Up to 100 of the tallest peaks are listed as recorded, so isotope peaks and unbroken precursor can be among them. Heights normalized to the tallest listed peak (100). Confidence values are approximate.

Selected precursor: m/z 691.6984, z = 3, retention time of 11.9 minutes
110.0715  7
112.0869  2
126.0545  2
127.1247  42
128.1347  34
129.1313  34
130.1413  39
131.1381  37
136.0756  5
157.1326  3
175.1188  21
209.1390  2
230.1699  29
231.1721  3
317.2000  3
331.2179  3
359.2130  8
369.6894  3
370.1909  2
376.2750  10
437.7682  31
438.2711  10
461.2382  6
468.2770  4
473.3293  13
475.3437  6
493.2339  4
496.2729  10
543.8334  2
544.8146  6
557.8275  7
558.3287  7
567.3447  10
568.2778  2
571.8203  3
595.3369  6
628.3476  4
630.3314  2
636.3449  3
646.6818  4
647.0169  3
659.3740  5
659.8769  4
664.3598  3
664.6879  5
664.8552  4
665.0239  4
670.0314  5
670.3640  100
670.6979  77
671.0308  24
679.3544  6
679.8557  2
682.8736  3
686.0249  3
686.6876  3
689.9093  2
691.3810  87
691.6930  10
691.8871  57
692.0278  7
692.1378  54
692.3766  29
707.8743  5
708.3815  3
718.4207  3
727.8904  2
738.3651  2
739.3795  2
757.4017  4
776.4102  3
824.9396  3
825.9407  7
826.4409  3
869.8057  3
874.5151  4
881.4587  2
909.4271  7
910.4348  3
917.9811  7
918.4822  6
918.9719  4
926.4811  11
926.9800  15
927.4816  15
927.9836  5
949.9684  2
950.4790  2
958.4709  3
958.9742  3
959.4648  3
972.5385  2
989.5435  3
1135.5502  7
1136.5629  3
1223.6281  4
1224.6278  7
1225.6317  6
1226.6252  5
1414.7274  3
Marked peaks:
y1 175.1188
y5 874.5151
y5++ 437.7682
y6 989.5435
y7++ 544.8146
b1 359.2130
b2 496.2729
b3 595.3369
b6++ 493.2339
b12++ 949.9684
y6-NH3 972.5385
b8-CH4SO 1135.5502
a1 331.2179
a2 468.2770
a3 567.3447
parent-CH4SO+++ 670.3640
parent-NH3+++ 686.0249
parent+++ 691.6930
imm H 110.0715
imm R-NH3 112.0869
intact tag 230.1699
reporter ion 127.1247
reporter ion 128.1347
reporter ion 129.1313
reporter ion 130.1413
reporter ion 131.1381
intact tag iso1 231.1721
y5++ iso1 438.2711
parent-CH4SO+++ iso1 670.6979
parent-CH4SO+++ iso2 671.0308
parent+++ iso1 692.0278
b8-CH4SO iso1 1136.5629
Candidate peptides:
- [+229.1629]-EHVM[+15.9949]NEVDINK[+229.1629]DR (99%)
Modifications: a TMT 6/10/11-plex tag on the N-terminus, oxidation on M4 and a TMT 6/10/11-plex tag on K11 | Elemental formula: C81[13C]8H147N23[15N]2O29S | Theoretical neutral mass: 2072.0726 Da | Precursor mass error: +0.4 ppm | Explained intensity: 53% | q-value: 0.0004 | Residues whose order the peaks leave open: M4-E6, I9-D12

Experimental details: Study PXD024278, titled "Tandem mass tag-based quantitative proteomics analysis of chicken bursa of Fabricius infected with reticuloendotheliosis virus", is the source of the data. Species: Gallus gallus. Sample conditions: strain: specific-pathogen-free chicken; material: bursa of Fabricius; fraction: 5. Protein digestion was performed with trypsin. Fragmentation: HCD; instrument: Q Exactive Plus.